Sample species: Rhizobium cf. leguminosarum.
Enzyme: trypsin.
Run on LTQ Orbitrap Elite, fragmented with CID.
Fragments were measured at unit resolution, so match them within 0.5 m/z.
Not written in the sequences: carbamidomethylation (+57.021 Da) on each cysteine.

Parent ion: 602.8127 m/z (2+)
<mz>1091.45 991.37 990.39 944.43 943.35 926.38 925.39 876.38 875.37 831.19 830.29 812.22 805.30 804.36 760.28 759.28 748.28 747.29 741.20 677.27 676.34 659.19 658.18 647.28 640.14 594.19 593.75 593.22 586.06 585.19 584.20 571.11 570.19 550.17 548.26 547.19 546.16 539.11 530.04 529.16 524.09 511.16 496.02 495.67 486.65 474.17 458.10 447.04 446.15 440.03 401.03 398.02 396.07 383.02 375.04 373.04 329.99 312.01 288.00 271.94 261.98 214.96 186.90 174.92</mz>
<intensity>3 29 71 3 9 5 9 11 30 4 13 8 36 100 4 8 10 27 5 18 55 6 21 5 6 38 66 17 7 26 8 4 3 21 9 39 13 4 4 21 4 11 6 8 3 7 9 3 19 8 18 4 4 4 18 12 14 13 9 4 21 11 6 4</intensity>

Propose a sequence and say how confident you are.
1) LTDAGAETAISR - high, 99%

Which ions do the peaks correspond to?
y1 174.92
a2 186.90
b2 214.96
y2 261.98
b3-H2O 312.01
b3 329.99
a4 373.04
y3 375.04
b4-H2O 383.02
b4 401.03
b5-H2O 440.03
y4 446.15
y4 isotope 447.04
b5 458.10
y10-H2O++ 486.65
y10++ 495.67
b6-H2O 511.16
b6 529.16
b6 isotope 530.04
y11++ 546.16
y5 547.19
y5 isotope 548.26
prec-H2O++ 593.75
b7-H2O 640.14
b7 658.18
y6 676.34
y6 isotope 677.27
b8-H2O 741.20
y7 747.29
y7 isotope 748.28
b8 759.28
b8 isotope 760.28
y8 804.36
y8 isotope 805.30
b9-H2O 812.22
b9 830.29
b9 isotope 831.19
y9 875.37
y9 isotope 876.38
b10-H2O 925.39
b10 943.35
b10 isotope 944.43
y10 990.39
y10 isotope 991.37
y11 1091.45

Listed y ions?
y1, y2, y3, y4, y5, y6, y7, y8, y9, y10 and y11.

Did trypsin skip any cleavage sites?
The peptide contains none.